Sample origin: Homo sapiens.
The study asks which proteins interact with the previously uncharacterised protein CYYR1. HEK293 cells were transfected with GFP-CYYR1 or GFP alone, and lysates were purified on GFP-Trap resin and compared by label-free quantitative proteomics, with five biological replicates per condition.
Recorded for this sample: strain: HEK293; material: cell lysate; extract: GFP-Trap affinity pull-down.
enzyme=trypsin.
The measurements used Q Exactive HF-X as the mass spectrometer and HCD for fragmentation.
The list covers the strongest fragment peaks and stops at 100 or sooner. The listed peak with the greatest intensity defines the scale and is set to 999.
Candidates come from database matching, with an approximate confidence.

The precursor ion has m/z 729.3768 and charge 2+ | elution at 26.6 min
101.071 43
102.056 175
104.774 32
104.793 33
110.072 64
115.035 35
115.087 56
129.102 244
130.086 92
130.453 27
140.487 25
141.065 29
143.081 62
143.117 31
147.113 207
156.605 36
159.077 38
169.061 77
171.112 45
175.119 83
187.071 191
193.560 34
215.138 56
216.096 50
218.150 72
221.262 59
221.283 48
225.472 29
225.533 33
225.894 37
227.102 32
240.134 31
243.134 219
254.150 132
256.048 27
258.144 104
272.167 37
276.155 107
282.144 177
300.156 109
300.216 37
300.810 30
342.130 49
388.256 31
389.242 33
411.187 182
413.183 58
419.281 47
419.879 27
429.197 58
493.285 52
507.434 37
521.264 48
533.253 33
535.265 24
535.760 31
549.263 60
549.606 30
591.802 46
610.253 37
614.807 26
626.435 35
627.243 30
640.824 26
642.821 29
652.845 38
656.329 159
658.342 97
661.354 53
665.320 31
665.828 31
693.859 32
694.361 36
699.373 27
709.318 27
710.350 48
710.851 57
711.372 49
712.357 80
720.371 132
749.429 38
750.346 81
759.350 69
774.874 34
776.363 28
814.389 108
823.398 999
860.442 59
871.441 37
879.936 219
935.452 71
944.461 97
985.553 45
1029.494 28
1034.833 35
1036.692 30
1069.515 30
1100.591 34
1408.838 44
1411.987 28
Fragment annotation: 129.102 (y1-H2O) | 147.113 (y1) | 102.056 (Imm-E) | 656.329 (b12++) | 720.371 (precursor-H2O++) | 276.155 (y2) | 258.144 (y2-H2O) | 658.342 (y11++) | 130.086 (y1-NH3) | 110.072 (Imm-H) | 143.081 (b2) | 115.087 (a2) | 493.285 (y8++) | 591.802 (b11++) | 985.553 (y8) | 101.071 (Imm-Q) | 749.429 (y6) | 610.253 (b6) | 694.361 (y12++ M+1) | 1100.591 (y9) | 389.242 (y3) | 693.859 (y12++) | 1069.515 (b10) | 709.318 (b7) | 535.265 (b10++)
Best hit: AASQDHVRGFLEK
Conf.: firm, 99%
Theoretical neutral mass: 1456.7423 Da
Precursor error: -2.2 ppm
Bond coverage: 9 of 12
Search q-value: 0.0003
From protein: Nitric oxide synthase-interacting protein (NOSIP, Q9Y314)
Protein's organism: Homo sapiens
Residues whose order the peaks leave open: S3-Q4, R8-F10